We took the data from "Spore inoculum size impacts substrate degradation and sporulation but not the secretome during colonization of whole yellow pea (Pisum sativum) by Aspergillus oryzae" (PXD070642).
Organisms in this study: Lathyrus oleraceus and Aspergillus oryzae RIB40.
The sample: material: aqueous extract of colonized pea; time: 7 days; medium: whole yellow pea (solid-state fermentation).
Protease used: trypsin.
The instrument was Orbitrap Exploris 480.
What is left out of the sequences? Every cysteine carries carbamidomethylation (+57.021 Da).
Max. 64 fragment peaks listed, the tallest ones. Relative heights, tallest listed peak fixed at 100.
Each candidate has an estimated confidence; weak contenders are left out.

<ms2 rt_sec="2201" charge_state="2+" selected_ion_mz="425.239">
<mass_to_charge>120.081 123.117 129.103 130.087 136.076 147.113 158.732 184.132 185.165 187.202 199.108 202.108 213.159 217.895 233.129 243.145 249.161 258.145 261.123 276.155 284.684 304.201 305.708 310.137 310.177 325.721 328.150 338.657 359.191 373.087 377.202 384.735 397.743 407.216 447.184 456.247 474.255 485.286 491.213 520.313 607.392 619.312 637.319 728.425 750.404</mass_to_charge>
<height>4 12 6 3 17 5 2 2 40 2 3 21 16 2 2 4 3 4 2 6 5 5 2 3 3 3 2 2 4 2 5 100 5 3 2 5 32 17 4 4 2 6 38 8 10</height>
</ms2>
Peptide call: VLYPTEK (confidence 99%)
Modified residues: none
Formula: C40H64N8O12
Monoisotopic mass: 848.4644 Da
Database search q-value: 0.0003
Observed mass: 848.463 Da
Fragment ions: y1 = 147.113; y2 = 276.155; y3 = 377.202; y4 = 474.255; y5 = 637.319; y6 = 750.404; b2 = 213.159; y1-H2O = 129.103; y1-NH3 = 130.087; y2-H2O = 258.145; y3-H2O = 359.191; y4-H2O = 456.247; y5-H2O = 619.312; a2 = 185.165; PT internal = 199.108; YP-CO internal = 233.129; YP internal = 261.123; PTE-H2O internal = 310.137; PTE internal = 328.150; YPTE internal = 491.213; immonium Y = 136.076